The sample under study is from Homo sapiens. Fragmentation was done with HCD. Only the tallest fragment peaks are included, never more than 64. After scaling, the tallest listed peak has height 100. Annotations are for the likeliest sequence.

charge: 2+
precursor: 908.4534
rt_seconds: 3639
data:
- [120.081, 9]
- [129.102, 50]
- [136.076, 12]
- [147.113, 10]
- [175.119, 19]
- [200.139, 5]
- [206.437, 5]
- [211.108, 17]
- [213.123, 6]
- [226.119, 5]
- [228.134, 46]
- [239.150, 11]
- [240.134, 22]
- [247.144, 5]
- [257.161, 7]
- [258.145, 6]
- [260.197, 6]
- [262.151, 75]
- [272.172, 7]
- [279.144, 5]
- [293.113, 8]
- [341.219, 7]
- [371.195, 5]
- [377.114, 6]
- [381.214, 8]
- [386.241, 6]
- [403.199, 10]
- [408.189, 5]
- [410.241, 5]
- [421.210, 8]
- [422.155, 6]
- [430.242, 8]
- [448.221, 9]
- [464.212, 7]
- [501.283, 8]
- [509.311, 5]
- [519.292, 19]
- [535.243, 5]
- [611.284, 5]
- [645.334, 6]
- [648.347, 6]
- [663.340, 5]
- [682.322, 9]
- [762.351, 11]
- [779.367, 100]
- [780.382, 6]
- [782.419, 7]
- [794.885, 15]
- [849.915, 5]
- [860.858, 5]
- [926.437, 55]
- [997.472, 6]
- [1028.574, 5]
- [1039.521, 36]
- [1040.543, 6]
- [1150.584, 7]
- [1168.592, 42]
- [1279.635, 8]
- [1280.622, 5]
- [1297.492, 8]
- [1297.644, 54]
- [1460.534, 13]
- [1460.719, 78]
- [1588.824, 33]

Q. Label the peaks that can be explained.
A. 175.119 (y1 +R), 262.151 (y2 +S), 464.212 (y4 +SD), 611.284 (y5 +F), 682.322 (y6 +A), 779.367 (y7 +P), 926.437 (y8 +F), 1039.521 (y9 +L), 794.885 (y13 2+), 228.134 (b2 +VQ), 519.292 (b4 +KY), 849.915 (y14-H2O 2+), 211.108 (b2-NH3), 501.283 (b4-H2O), 200.139 (a2), 257.161 (QK internal), 293.113 (YE internal), 403.199 (PAFS internal), 421.210 (KYE internal), 422.155 (YEE internal), 535.243 (YEEL internal), 120.081 (Imm-F), 136.076 (Imm-Y)

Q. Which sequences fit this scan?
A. VQKYEELFPAFSDSR (99%)

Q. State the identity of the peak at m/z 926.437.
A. Ion y8 is the peak at m/z 926.437: the last 8 residues (FPAFSDSR), charge 1+.

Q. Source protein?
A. Alpha-soluble NSF attachment protein (NAPA, P54920), residues 225 to 239.

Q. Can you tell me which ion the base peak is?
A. It is y7 at m/z 779.367: the last 7 residues (PAFSDSR), charge 1+.